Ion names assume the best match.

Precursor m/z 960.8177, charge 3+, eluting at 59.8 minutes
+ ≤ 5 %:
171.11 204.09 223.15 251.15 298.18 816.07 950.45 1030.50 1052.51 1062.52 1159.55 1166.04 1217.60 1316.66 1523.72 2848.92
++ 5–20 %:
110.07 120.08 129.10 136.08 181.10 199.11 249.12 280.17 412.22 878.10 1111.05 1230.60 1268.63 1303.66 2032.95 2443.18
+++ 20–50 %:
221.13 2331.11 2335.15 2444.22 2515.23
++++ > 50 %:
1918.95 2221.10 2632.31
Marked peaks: y10 at 1030.50, y11 at 1159.55, y12 at 1230.60, y15 at 1523.72, y21^2 at 1062.52, y22 at 2221.10, y22^2 at 1111.05, y23 at 2335.15, y24^2 at 1217.60, y26 at 2632.31, y26^2 at 1316.66, y26^3 at 878.10, b2 at 249.12, y2-H2O at 171.11, a2 at 221.13, int PT-H2O at 181.10, int PT at 199.11, int PTV-H2O at 280.17, int PTV at 298.18, int PTVN at 412.22, H immonium at 110.07, F immonium at 120.08
Interpretation: TFPTVNPTTGEVIGHVAEGDRADVDLAV
Est. probability: 0.90
Modifications: none | Calculated mass: 2879.4301 Da | From protein: Aldehyde dehydrogenase X, mitochondrial (Aldh1b1, Q9CZS1) | Location: 55-82 | Organism: Mus musculus | Neutral mass: 2879.431 Da | Specificity: one end was not made by the enzyme | Residues the ladder does not order: T1-F2, P3-T4, T8-I13, G14-V16, G19-V28

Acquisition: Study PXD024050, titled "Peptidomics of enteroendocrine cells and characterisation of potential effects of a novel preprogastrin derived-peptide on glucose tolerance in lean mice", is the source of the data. The sample comes from Mus musculus. The sample was digested using trypsin. Instrument of acquisition: Q Exactive.